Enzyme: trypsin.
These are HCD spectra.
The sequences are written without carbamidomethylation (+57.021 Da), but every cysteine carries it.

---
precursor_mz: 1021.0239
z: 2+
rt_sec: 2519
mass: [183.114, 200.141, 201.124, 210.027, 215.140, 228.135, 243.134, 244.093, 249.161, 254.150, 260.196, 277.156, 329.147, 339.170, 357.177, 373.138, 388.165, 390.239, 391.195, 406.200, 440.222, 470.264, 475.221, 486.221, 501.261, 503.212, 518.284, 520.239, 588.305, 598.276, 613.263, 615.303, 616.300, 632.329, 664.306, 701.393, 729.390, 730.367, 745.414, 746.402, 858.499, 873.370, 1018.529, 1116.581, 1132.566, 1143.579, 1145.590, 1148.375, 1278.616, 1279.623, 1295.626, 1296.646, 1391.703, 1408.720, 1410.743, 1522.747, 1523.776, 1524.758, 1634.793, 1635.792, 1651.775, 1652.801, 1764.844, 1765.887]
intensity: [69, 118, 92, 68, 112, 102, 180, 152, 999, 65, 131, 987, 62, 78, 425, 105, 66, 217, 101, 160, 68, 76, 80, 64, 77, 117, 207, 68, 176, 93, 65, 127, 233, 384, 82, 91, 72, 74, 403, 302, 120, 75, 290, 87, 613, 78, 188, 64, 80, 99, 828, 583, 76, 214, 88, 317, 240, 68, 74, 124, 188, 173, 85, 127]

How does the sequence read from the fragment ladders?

Precursor: m/z 1021.0239; charge: 2+; neutral mass: 2040.033 Da.

y series, C-terminal end first, starting from the mass of water plus a proton (19.018):
y2 260.196: +241.178 = a gap (could be K + L/I, in either order)
y4 518.284: +258.088 = perhaps E + E
y5 632.329: +114.045 = N
y6 745.414: +113.085 = L/I
y7 858.499: +113.085 = L/I
y8 1018.529: +160.030 = C(+57.02)
y9 1132.566: +114.037 = N
y10 1295.626: +163.060 = Y
y11 1408.720: +113.094 = L/I
y12 1522.747: +114.027 = N
y13 1651.775: +129.028 = E
From: last y ion; to: whole peptide (MH+); difference: 389.27 = a gap of unknown composition

b ladder, read from the N-terminal end, beginning with a proton (1.007):
b2 277.156: +276.149 = a gap (could be L/I + Y, in either order)
b3 390.239: +113.083 = L/I
b ion 746.402: +356.163 = a gap of unknown composition
b ion 1652.801: +906.399 = a gap of unknown composition
Remainder from the last b ion to MH+ minus water: 370.23 = a gap of unknown composition

From b 1652.801, y 518.284 and the neutral mass: 129.04 = E
From b 1652.801, y 260.196 and the neutral mass: 129.05 = E

Putting the steps together: [gap 276.149]LENLYNCLLNEE[gap 241.178]. This is not a full sequence. Mass does not tell L from I, so L stands for either.

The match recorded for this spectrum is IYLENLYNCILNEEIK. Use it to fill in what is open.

Gap 276.149 -> IY (276.147)
Gap 241.178 -> IK (241.179)
The peptide's calculated mass is 2040.024 Da.

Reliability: 99%
Annotated peaks:
mz,ion
200.141,internal-NL-CO
215.140,internal-LE-CO
228.135,internal-NL
243.134,internal-LE
244.093,internal-EN
249.161,a2
260.196,y2
277.156,b2
339.170,internal-LEN-H2O
357.177,internal-LEN
373.138,internal-NEE
388.165,internal-NCI
390.239,b3
406.200,internal-YLE
470.264,internal-LENL
486.221,internal-LNEE
501.261,y4-NH3
518.284,y4
520.239,internal-YLEN
615.303,b5-H2O
616.300,b5-NH3
632.329,y5
729.390,b6-NH3
745.414,y6
746.402,b6
858.499,y7
1018.529,y8
1132.566,y9
1278.616,b10-H2O
1279.623,b10-NH3
1295.626,y10
1296.646,b10
1391.703,b11-H2O
1408.720,y11
1522.747,y12
1523.776,b12
1634.793,b13-H2O
1635.792,b13-NH3
1651.775,y13
1652.801,b13
1764.844,b14-NH3